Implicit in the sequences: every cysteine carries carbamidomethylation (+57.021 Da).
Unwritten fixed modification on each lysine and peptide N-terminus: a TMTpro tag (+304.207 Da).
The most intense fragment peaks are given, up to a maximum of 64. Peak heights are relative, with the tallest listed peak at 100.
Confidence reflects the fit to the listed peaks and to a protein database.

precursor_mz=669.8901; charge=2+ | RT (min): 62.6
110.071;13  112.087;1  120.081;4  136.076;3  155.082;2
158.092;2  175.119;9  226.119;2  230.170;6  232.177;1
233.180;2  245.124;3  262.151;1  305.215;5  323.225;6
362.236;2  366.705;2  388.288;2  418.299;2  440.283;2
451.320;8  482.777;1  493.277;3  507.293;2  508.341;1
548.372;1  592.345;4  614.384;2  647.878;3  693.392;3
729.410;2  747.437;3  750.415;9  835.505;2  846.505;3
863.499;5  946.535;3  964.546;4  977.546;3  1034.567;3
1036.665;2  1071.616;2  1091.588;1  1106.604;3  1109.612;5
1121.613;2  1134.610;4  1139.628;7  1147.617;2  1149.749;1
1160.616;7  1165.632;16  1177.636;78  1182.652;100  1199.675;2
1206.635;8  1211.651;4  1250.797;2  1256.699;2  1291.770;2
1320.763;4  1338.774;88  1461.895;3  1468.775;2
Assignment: GMVTGLTLSR
Confidence: 90%
Modified residues: only the fixed ones
Chemical formula: C51[13C]7H104N14[15N]2O17S
Mass error: -0.4 ppm
Intensity explained: 31%
Backbone bonds with an ion: 9 of 9
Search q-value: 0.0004
Source protein: FGGY carbohydrate kinase domain-containing protein (Fggy, F1LSP9)
Protein positions: 437-446
Observed mass: 1337.766 Da
Order not shown by the fragments: none
Ions assigned:
1338.774 parent
175.119 y1
750.415 b5
863.499 b6
305.215 cleaved tag
964.546 b7
592.345 b3
693.392 b4
747.437 y7
493.277 b2
946.535 b7-H2O
846.505 y8
245.124 y2-NH3
977.546 y9
362.236 b1
158.092 y1-NH3
835.505 a6
112.087 imm R-NH3
262.151 y2

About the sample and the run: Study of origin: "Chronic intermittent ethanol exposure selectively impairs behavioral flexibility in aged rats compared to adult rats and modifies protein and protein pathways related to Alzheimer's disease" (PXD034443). Origin (species): Rattus norvegicus. The sample: material: hippocampus; time: young adult (8 weeks old at start); tmt mix: ethanol gavage and water gavage rats; fraction: 13. The enzyme used for digestion was trypsin. Instrument = Q Exactive HF.